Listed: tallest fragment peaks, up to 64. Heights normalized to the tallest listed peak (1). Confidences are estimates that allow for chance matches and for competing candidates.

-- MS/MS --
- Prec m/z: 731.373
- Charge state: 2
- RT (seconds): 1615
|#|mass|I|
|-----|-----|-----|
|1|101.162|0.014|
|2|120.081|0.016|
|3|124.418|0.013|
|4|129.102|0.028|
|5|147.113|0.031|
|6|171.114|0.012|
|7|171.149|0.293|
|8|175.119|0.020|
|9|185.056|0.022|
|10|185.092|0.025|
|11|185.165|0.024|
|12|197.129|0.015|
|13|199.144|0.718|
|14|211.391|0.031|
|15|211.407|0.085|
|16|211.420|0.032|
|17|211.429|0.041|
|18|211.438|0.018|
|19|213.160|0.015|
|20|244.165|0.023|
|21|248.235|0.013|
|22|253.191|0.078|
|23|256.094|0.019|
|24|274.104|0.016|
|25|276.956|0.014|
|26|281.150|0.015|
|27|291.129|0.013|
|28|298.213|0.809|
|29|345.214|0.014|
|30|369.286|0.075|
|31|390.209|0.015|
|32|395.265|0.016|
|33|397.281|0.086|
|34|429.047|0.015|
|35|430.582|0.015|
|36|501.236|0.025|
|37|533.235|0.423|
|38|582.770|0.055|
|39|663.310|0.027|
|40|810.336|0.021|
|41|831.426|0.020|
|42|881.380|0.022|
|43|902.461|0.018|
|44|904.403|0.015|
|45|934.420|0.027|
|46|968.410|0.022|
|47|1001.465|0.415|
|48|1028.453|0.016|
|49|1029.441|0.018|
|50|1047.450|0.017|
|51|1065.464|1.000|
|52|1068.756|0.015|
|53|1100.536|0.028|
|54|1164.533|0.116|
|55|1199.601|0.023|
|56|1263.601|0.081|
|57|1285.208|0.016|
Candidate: VVVVPSAM[Oxidation]SGETNR
How sure: 99%
Runners-up: none
Modifications: oxidation on M8
Formula: C60H104N18O22S
Intensity explained: 86%
Cleavages seen: 9 of 13
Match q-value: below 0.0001
Protein's organism: Cupriavidus necator
Order not shown by the fragments: S9-E11, T12-N13
What each peak is:
171.149	a(2)
175.119	y(1)
185.092	internal PS
197.129	internal VP
199.144	b(2)
256.094	internal SGE-H2O
274.104	internal SGE
298.213	b(3)
369.286	a(4)
390.209	y(3)
395.265	internal VVVP
397.281	b(4)
501.236	y(10)-CH4SO^2+
533.235	y(10)^2+
582.770	y(11)^2+
663.310	y(6)
810.336	y(7)
881.380	y(8)
968.410	y(9)
1001.465	y(10)-CH4SO
1047.450	y(10)-H2O
1065.464	y(10)
1100.536	y(11)-CH4SO
1164.533	y(11)
1199.601	y(12)-CH4SO
1263.601	y(12)

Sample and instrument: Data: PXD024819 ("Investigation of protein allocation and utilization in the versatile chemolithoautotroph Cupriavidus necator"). The sample originates from Cupriavidus necator H16. Sample conditions: strain: H16 (DSM 428); genome: GCA_000009285.2; material: whole cells; setting: chemostat steady state; medium: minimal medium, ammonium limitation (fructose carbon source); dilution rate: 0.25 per hour. Cleaved with trypsin. How were the spectra acquired? On Q Exactive HF, using HCD.